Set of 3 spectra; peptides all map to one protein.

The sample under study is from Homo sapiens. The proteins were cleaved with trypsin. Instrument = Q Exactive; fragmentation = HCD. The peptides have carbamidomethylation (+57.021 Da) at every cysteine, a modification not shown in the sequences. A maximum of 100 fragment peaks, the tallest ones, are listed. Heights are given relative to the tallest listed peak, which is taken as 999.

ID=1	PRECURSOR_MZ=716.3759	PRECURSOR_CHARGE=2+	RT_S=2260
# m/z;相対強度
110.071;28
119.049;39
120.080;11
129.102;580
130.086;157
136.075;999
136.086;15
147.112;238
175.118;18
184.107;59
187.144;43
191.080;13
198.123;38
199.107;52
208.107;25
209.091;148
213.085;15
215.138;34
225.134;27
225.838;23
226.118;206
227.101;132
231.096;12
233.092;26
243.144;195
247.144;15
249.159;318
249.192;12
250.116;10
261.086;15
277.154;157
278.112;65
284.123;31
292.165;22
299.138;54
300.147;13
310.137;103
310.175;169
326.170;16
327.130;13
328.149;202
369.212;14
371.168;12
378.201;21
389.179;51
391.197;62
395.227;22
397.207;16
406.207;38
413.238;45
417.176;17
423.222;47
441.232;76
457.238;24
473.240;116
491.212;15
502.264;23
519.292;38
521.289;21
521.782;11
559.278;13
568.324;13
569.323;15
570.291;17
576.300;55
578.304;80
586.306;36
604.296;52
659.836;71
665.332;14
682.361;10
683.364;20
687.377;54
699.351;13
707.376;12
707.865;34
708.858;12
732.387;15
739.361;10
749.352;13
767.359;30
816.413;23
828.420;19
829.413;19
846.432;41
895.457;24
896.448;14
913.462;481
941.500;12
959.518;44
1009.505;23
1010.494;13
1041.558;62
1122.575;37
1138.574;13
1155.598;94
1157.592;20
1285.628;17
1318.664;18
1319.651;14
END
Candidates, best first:
* IYNKPETIYYK	high, 99%
Ions assigned: 129.102 [y1-H2O], 130.086 [y1-NH3], 136.075 [imm(Y)], 147.112 [y1], 187.144 [int TI-CO], 199.107 [int PE-CO], 209.091 [int PE-H2O], 213.085 [int ET-H2O], 215.138 [int TI], 227.101 [int PE], 231.096 [int ET], 243.144 [int NK], 249.159 [a2], 250.116 [int YN-CO], 277.154 [b2], 278.112 [int YN], 292.165 [y2-H2O], 299.138 [int YY-CO], 310.137 [int PET-H2O], 310.175 [y2], 327.130 [int YY], 328.149 [int PET], 378.201 [int TIY], 391.197 [b3], 406.207 [int YNK], 441.232 [int PETI], 457.238 [y7++], 473.240 [y3], 502.264 [b4-NH3], 519.292 [b4], 578.304 [y9++], 604.296 [int PETIY], 659.836 [y10++], 707.376 [p-H2O++], 707.865 [p-NH3++], 767.359 [int PETIYY], 816.413 [y6], 828.420 [b7-H2O], 829.413 [b7-NH3], 846.432 [b7], 895.457 [y7-H2O], 913.462 [y7], 941.500 [b8-H2O], 959.518 [b8], 1041.558 [y8], 1122.575 [b9], 1138.574 [y9-NH3], 1155.598 [y9], 1318.664 [y10]

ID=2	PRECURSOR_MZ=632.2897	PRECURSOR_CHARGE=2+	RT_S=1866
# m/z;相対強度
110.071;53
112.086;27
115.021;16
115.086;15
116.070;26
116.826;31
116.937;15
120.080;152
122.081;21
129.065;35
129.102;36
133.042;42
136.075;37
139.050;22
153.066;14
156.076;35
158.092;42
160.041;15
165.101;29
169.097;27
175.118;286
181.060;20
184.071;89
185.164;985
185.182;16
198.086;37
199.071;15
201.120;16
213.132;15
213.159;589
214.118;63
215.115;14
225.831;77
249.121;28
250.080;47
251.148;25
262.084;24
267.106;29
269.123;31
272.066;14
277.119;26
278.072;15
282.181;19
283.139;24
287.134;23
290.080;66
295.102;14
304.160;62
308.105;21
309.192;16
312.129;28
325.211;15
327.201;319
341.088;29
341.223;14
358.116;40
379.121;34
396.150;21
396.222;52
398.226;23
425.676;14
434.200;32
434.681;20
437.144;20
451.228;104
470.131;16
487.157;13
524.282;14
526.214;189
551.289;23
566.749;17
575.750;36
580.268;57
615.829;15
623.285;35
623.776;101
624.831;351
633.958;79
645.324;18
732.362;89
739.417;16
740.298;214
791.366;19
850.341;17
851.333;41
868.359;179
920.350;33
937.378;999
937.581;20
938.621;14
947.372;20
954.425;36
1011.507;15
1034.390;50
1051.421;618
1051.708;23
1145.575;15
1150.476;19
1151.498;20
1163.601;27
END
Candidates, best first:
* LVNS(-18.01)QCEFER	fairly high, 90%
Ions assigned: 112.086 [imm(R-NH3)], 120.080 [imm(F)], 133.042 [imm(C(cam))], 156.076 [int NS(-18.01)-CO], 158.092 [y1-NH3], 175.118 [y1], 184.071 [int NS(-18.01)], 185.164 [a2], 198.086 [int S(-18.01)Q], 213.159 [b2], 214.118 [int VN], 249.121 [int EF-CO], 262.084 [int CE-CO], 277.119 [int EF], 283.139 [int VNS(-18.01)], 287.134 [y2-NH3], 290.080 [int CE], 304.160 [y2], 309.192 [b3-H2O], 312.129 [int NS(-18.01)Q], 327.201 [b3], 358.116 [int S(-18.01)QC], 396.222 [b4], 425.676 [y6-H2O++], 434.200 [y3-NH3], 434.681 [y6++], 437.144 [int CEF], 451.228 [y3], 487.157 [int S(-18.01)QCE], 524.282 [b5], 526.214 [y8++], 566.749 [y9-H2O++], 575.750 [y9++], 580.268 [y4], 623.285 [p-H2O++], 623.776 [p-NH3++], 740.298 [y5], 850.341 [y6-H2O], 851.333 [y6-NH3], 868.359 [y6], 920.350 [y7-NH3], 937.378 [y7], 1034.390 [y8-NH3], 1051.421 [y8]

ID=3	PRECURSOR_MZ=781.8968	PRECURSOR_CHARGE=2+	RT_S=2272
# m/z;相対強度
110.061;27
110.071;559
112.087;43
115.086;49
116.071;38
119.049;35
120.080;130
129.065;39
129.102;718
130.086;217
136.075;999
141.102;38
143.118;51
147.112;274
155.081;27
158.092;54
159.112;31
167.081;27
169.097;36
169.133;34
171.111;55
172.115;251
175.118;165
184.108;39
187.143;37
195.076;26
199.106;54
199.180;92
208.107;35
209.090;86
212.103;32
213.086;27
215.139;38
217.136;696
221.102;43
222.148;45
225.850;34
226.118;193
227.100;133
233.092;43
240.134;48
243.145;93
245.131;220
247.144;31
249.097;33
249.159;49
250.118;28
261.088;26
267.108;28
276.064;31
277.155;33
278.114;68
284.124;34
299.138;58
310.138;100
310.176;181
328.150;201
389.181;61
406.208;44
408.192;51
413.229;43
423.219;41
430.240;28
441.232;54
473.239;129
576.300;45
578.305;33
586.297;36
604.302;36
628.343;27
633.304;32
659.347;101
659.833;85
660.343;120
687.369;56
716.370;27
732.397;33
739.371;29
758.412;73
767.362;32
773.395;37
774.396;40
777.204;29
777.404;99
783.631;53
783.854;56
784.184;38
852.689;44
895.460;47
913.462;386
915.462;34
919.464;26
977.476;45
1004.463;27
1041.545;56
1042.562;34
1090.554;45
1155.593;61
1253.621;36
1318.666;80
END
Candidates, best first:
* MIYNKPETIYYK	high, 99%
Ions assigned: 129.102 [y1-H2O], 130.086 [y1-NH3], 136.075 [imm(Y)], 147.112 [y1], 187.143 [int TI-CO], 199.106 [int PE-CO], 209.090 [int PE-H2O], 215.139 [int TI], 217.136 [a2], 227.100 [int PE], 243.145 [int NK], 245.131 [b2], 249.159 [int IY-CO], 250.118 [int YN-CO], 277.155 [int IY], 278.114 [int YN], 310.138 [int PET-H2O], 310.176 [y2], 328.150 [int PET], 406.208 [int YNK], 408.192 [b3], 441.232 [int PETI], 473.239 [y3], 578.305 [y9++], 633.304 [b5-NH3], 659.833 [y10++], 687.369 [y5], 716.370 [y11++], 767.362 [int PETIYY], 773.395 [p-NH3++], 895.460 [y7-H2O], 913.462 [y7], 977.476 [b8], 1041.545 [y8], 1090.554 [b9], 1155.593 [y9], 1253.621 [b10], 1318.666 [y10]

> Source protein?
Bromodomain-containing protein 7 (BRD7, Q9NPI1).

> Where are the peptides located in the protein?
MIYNKPETIYYK (208-219), IYNKPETIYYK (209-219), LVNSQCEFER (333-342).

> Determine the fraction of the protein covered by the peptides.
Sequence coverage is 3% (22 of 651 residues).